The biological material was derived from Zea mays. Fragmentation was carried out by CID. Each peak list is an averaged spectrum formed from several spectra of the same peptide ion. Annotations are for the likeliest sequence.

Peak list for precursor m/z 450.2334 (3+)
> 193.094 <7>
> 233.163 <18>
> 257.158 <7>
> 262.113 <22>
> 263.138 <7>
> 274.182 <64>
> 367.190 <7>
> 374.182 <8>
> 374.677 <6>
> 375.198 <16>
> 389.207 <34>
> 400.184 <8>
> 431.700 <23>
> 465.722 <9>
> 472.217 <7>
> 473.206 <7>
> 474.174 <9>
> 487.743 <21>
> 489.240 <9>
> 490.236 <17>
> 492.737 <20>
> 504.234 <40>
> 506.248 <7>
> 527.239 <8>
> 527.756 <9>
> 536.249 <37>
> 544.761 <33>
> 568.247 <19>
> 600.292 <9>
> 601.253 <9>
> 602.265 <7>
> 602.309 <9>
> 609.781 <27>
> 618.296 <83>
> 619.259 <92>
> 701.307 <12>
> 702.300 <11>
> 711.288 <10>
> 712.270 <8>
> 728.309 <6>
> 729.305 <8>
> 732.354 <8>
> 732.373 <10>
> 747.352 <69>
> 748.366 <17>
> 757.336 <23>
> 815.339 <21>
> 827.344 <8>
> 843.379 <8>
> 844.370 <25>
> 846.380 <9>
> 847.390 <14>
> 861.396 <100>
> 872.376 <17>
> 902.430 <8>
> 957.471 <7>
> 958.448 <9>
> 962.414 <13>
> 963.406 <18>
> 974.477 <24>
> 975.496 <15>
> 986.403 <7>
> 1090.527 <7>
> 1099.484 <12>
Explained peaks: 274.182 y(2) +VR, 389.207 y(3) +D, 504.234 y(4) +D, 619.259 y(5) +D, 747.352 y(6) +K, 374.182 y(6)(2+), 861.396 y(7) +N, 974.477 y(8) +L, 487.743 y(8)(2+), 544.761 y(9)(2+) +N, 618.296 y(10)(2+) +F, 375.198 b(3) +LFN, 257.158 y(2)-17, 601.253 y(5)-18, 843.379 y(7)-18, 844.370 y(7)-17, 536.249 y(9)-17(2+), 609.781 y(10)-17(2+), 233.163 a(2), 262.113 internal FN, 474.174 internal KDDD, 489.240 internal FNLN, 602.265 y(5)-18+i, 748.366 y(6)+i, 975.496 y(8)+i
Putative IDs:
* LFNLNKDDDVR	99%
PTMs: none
Elemental formula: C58H93N17O20
Monoisotopic mass: 1347.6783 Da
Bond coverage: 9 of 10
Order not fixed by the main ion series: V10-R11